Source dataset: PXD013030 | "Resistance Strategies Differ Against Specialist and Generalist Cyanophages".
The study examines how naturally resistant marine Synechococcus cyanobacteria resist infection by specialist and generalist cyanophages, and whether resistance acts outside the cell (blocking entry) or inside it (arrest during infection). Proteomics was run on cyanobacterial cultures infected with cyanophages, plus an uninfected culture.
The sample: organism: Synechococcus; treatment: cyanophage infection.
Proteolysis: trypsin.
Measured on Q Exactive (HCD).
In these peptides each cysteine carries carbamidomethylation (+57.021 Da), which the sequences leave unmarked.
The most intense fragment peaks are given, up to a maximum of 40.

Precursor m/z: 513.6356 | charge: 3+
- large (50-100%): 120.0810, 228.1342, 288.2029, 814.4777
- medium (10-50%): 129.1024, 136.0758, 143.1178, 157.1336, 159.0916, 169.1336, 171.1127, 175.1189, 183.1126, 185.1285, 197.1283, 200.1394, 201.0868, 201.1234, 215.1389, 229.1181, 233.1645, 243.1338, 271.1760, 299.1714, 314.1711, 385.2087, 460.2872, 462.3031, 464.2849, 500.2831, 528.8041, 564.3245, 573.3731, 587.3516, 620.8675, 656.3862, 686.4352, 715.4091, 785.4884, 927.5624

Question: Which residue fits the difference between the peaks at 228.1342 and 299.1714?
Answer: For a gap of 71.0372, the match is alanine (A), with residue mass 71.0371.

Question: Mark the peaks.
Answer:
* 175.1189 = y1 +R
* 288.2029 = y2 +L
* 500.2831 = y4 +PD
* 715.4091 = y6 +SK
* 814.4777 = y7 +V
* 927.5624 = y8 +I
* 464.2849 = y8^2+
* 528.8041 = y9^2+ +E
* 564.3245 = y10^2+ +A
* 620.8675 = y11^2+ +L
* 656.3862 = y12^2+ +A
* 228.1342 = b3 +AGV
* 299.1714 = b4 +A
* 271.1760 = y2-NH3
* 200.1394 = a3
* 143.1178 = internal VA-CO
* 157.1336 = internal AL-CO
* 171.1127 = internal VA
* 185.1285 = internal AL
* 201.0868 = internal AE
* 201.1234 = internal DL-CO
* 215.1389 = internal EI-CO
* 229.1181 = internal DL
* 243.1338 = internal EI
* 314.1711 = internal LAE
* 385.2087 = internal ALAE

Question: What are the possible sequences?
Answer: AGVALAEIVSKPDLR
Assignment confidence: 0.99

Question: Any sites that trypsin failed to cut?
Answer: The peptide contains none.